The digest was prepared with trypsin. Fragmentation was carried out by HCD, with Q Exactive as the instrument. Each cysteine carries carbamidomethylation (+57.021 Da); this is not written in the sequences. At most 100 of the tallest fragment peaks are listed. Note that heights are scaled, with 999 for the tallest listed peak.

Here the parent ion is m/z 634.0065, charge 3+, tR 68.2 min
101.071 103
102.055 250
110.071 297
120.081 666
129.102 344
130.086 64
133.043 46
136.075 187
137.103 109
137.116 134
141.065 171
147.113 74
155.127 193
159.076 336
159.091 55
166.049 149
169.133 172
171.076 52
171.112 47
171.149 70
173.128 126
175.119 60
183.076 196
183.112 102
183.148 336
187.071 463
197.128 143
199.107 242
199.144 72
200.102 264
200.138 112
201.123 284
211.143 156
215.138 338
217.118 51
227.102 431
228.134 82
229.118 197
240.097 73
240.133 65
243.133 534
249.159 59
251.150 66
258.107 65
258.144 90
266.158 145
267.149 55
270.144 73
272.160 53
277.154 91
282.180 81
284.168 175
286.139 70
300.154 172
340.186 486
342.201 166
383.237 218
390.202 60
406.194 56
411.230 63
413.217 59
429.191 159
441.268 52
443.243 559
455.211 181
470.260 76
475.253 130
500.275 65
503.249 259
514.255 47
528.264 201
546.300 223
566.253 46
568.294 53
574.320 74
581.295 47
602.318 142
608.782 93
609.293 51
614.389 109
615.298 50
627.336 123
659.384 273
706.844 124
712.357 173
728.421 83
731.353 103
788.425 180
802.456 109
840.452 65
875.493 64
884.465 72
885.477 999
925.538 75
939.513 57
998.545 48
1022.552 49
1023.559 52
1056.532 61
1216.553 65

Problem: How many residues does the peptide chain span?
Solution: The peptide has 17 residues.

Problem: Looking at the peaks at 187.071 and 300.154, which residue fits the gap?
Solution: The gap amounts to 113.083; the matching residue is leucine or isoleucine (L/I) at residue mass 113.084.

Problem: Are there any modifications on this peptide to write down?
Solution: Yes (a heavy SILAC label on K17).

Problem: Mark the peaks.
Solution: 155.13 y(1) +K(+8) | 284.17 y(2) +E | 383.24 y(3) +V | 546.30 y(4) +Y | 659.38 y(5) +L | 788.43 y(6) +E | 885.48 y(7) +P | 443.24 y(7) 2+ | 187.07 b(2) +GE | 300.15 b(3) +I | 528.26 b(5) +EV | 627.34 b(6) +V | 137.12 y(1)-H2O | 266.16 y(2)-H2O | 159.08 a(2) | 272.16 a(3) | 340.19 int(LPE) | 342.20 int(IEV) | 406.19 int(ELY) | 441.27 int(IEVV) | 503.25 int(PELY) | 602.32 int(PELYV) | 102.06 Imm-E | 136.08 Imm-Y

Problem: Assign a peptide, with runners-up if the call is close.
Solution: {"GEIEVVTSSLPELYVEK(+8)": 0.99}

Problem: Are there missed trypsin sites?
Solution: No missed cleavages.

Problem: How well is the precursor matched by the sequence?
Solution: By calculation the m/z is 634.0062, which means an error of +0.4 ppm.